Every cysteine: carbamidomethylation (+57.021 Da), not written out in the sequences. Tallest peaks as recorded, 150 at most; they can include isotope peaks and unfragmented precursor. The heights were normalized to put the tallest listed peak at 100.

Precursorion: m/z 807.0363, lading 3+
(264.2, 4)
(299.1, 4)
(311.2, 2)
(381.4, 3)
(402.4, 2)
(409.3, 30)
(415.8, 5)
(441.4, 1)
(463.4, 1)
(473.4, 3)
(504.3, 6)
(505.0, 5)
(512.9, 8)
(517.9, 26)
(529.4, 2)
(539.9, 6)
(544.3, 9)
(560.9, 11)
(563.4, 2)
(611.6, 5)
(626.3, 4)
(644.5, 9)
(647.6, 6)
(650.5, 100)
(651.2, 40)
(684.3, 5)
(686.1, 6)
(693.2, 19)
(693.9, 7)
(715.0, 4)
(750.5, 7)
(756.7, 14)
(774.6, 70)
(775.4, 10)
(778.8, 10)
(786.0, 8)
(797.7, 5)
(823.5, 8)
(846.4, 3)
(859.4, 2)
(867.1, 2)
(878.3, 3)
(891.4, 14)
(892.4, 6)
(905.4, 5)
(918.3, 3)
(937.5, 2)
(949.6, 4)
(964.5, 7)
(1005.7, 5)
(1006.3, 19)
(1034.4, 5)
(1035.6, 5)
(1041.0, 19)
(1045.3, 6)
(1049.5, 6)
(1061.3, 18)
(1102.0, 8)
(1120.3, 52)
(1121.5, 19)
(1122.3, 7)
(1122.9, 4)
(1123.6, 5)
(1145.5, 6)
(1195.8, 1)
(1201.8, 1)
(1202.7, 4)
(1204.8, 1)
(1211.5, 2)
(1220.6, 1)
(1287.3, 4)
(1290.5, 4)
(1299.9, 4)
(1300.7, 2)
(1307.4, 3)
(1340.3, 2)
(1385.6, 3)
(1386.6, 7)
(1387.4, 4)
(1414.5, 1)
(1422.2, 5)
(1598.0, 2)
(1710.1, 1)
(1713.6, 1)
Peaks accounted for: 409.3: y3 | 937.5: y9 | 1034.4: y10 | 517.9: y10^2 | 1202.7: y12 | 650.5: y13^2 | 756.7: y15^2 | 1061.3: y20^2 | 299.1: b3 | 1120.3: b10 | 1385.6: b13 | 1006.3: b20^2 | 1122.9: b22^2 | 544.3: y11-H2O^2 | 891.4: b8-NH3 | 644.5: b13-H3PO4^2 | 693.2: b13^2 or b14-H3PO4^2 | 774.6: precursor-H3PO4^3 | 892.4: b8-NH3 iso1 | 1121.5: b10 iso1
Possible identities:
- NLAPHHAS[+79.9663]PDPPAPPASASDPHR [80%]
Precursor neutral mass: 2418.087 Da

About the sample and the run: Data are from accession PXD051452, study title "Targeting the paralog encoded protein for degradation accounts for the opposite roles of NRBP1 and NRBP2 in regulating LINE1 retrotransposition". The biological source of the sample is Homo sapiens. Experimental condition: strain: MCF-7; material: cells; extract: immunoprecipitate, in-gel trypsin digest. Proteins were digested with trypsin. Low-resolution MS/MS; allow 0.5 m/z on fragment masses.